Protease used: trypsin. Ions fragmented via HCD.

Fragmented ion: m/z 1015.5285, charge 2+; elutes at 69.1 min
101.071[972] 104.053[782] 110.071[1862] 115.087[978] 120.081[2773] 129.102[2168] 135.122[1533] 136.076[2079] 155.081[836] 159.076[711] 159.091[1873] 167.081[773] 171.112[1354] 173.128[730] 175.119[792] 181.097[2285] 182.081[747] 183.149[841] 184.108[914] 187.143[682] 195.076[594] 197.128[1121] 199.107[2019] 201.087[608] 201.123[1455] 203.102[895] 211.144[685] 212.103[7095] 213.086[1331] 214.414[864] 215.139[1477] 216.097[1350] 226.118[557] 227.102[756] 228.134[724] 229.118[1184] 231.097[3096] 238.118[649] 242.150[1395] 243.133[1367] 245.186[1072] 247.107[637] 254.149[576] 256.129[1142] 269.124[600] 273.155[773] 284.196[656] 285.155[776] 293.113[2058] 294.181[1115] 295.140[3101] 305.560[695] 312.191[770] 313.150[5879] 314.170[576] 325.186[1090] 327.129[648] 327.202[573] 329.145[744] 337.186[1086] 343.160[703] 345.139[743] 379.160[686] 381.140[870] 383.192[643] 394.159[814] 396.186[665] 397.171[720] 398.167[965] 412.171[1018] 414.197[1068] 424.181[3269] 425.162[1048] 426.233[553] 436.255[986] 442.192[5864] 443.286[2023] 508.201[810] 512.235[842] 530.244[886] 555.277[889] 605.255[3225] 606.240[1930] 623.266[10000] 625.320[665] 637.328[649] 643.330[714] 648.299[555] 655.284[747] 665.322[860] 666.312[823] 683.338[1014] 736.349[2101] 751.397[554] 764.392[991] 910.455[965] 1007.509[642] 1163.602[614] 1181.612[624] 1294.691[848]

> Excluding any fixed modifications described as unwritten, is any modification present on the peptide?
No modifications to list.

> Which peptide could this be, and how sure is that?
VGPTVNDVQLTGLLPNTEY
Probability: 0.99
Other possibilities: nothing close

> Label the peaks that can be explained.
y5: 623.266
internal PNT: 313.150
internal PNTE: 442.192
y5-H2O: 605.255
internal PNT-H2O: 295.140
a2: 129.102
y6: 736.349
immonium Y: 136.076
y2-H2O: 293.113
y5-NH3: 606.240
internal GPT: 256.129
internal LPN: 325.186
b4-H2O: 337.186
y3: 412.171
b7: 683.338
b8-H2O: 764.392
b5-H2O: 436.255
immonium Q: 101.071
b9: 910.455
b7-H2O: 665.322
b13: 1294.691
b7-NH3: 666.312
y3-H2O: 394.159
y4-H2O: 508.201
y1: 182.081
internal VND: 329.145
internal NTE: 345.139
internal DVQ: 343.160
internal GLL: 284.196
internal GPT-H2O: 238.118
internal NTE-H2O: 327.129
y9: 1007.509
b12: 1181.612
b12-H2O: 1163.602
b3: 254.149
internal LPNT: 426.233

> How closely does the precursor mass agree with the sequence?
That is an error of +2.8 ppm, since the calculated m/z is 1015.5257.